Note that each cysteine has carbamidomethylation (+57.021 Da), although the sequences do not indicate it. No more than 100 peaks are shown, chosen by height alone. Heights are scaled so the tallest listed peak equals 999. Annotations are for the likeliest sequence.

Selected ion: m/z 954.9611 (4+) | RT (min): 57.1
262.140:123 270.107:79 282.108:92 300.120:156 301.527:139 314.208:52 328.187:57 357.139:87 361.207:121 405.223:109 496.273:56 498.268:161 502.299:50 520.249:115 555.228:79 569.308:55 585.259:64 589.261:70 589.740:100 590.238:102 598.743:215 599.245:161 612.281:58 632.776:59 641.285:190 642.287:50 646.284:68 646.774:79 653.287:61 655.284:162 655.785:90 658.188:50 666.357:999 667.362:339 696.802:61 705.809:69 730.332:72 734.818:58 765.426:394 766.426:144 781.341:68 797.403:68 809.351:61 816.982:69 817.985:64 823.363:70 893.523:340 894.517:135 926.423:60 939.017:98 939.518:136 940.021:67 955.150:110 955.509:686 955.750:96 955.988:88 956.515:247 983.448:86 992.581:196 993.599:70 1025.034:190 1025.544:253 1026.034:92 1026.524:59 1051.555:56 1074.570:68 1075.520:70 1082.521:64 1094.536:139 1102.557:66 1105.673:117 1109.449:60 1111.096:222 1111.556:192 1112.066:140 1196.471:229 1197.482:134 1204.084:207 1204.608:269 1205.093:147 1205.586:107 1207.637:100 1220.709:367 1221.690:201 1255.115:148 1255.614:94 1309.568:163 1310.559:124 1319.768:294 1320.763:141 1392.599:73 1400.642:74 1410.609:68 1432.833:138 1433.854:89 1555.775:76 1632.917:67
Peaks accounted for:
y2	262.140
int. PDG	270.107
b3-H2O	282.108
b3	300.120
int. SLL	314.208
int. LVD	328.187
b4	357.139
y3	361.207
int. VPAH	405.223
y4	498.268
int. PAHVD	520.249
y5	569.308
b12-H2O++	589.740
b12-NH3++	590.238
b12++	598.743
b12++ iso1	599.245
b13-H2O++	646.284
b13-NH3++	646.774
b13++	655.284
b13++ iso1	655.785
y6	666.357
y6 iso1	667.362
b14-H2O++	696.802
b14++	705.809
y7	765.426
y7 iso1	766.426
a8	781.341
b8	809.351
y15++	816.982
y8	893.523
y17++	939.017
y17++ iso1	939.518
y17++ iso2	940.021
y9	992.581
y19++	1025.034
y19++ iso1	1025.544
y21-NH3++	1102.557
y10	1105.673
b12	1196.471
b12 iso1	1197.482
y23++	1204.084
y11	1220.709
b13	1309.568
y12	1319.768
y12 iso1	1320.763
b14-H2O	1392.599
b14	1410.609
y13	1432.833
Best candidate: SPDGSVEHTGDNLTGEGDGDDESLLVDLVKVPAHVDK
Confidence in the match: 99%
Also possible: none
Mods: none
Chemical formula: C160H254N44O64
Calculated monoisotopic mass: 3815.7974 Da
Precursor mass error: +4.7 ppm
Bond coverage: 21 of 36
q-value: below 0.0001
Observed mass: 3815.815 Da

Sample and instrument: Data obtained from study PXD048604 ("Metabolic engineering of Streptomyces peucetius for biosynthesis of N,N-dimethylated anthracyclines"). Species sampled: Streptomyces peucetius subsp. caesius. Proteins were proteolysed with trypsin. These are HCD spectra acquired on Q Exactive HF.